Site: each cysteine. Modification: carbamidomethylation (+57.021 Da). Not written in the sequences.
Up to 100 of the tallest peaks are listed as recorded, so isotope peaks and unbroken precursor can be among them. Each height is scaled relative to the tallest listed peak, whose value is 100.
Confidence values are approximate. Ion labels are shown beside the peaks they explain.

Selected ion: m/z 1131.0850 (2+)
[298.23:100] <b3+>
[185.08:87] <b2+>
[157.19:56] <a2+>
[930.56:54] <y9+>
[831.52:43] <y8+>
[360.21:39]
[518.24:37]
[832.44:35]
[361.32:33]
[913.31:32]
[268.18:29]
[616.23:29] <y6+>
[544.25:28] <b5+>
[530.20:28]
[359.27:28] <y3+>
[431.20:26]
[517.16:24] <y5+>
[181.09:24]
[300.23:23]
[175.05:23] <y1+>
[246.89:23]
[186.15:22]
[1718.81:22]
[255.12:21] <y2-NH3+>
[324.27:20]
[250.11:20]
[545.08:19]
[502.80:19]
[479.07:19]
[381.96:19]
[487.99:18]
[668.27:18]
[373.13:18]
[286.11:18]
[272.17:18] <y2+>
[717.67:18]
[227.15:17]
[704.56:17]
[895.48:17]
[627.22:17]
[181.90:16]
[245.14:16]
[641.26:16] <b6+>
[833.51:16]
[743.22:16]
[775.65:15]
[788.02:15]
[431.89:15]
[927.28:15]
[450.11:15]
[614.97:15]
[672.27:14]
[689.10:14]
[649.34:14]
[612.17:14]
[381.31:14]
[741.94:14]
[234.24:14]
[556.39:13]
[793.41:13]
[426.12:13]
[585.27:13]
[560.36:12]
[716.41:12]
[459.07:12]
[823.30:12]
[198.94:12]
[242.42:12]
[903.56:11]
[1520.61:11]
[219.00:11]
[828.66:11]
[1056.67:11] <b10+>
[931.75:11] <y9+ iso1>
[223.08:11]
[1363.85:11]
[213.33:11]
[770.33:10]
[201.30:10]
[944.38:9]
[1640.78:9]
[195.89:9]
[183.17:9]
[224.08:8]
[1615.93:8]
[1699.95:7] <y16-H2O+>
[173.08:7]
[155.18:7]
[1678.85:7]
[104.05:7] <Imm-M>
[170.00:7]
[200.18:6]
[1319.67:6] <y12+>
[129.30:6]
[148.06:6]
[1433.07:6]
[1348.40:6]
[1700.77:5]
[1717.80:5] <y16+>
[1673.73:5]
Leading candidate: LALMDPTSLNQFVNTVSASPR (confidence 99%)
Modifications: none; Formula: C98H161N27O32S; Bonds covered: 13 of 20; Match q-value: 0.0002; Observed mass: 2260.155 Da; Order not shown by the fragments: L1-A2, M4-D5, T7-L9, Q11-F12, N14-T15, S17-A18

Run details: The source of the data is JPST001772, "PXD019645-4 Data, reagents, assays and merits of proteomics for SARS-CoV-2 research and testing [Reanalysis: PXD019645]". The protein sample was treated with trypsin for digestion. Data were collected on Orbitrap Fusion Lumos. Expect fragment mass errors of up to 0.5 m/z.